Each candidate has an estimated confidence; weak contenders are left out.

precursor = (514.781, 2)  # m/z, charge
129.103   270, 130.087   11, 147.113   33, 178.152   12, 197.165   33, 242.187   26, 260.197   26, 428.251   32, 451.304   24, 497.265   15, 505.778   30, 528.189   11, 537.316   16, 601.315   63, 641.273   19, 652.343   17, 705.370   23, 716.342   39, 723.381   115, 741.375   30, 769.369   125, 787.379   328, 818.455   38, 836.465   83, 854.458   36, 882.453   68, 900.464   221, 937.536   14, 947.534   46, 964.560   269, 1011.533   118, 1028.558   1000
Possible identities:
* KIADM[+15.9949]GHLK (99%)
Chemical formula: C44H77N13O13S | Explained intensity: 82% | Cleavages seen: 6 of 8 | Protein: Proliferating cell nuclear antigen (PCNA, P12004) | Stretches of unproven order: M5-H7
Marked peaks: 129.103: y1-H2O; 130.087: y1-NH3; 147.113: y1; 242.187: b2; 260.197: y2; 428.251: b4; 505.778: prec-H2O(2+); 537.316: y5-CH4SO; 601.315: y5; 652.343: y6-CH4SO; 705.370: b7-CH4SO; 716.342: y6; 723.381: y7-CH4SO; 741.375: a7; 769.369: b7; 787.379: y7; 818.455: b8-CH4SO; 836.465: y8-CH4SO; 854.458: a8; 882.453: b8; 900.464: y8; 1028.558: prec

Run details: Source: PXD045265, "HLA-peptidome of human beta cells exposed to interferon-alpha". Organism(s): Homo sapiens. Conditions of this sample: strain: ECN90 beta-cell line; material: pancreatic beta cells; treatment: interferon-alpha; fraction: even HPLC fractions pool. Which protease was used? None; the peptides were measured undigested. For these measurements the instrument was Q Exactive HF.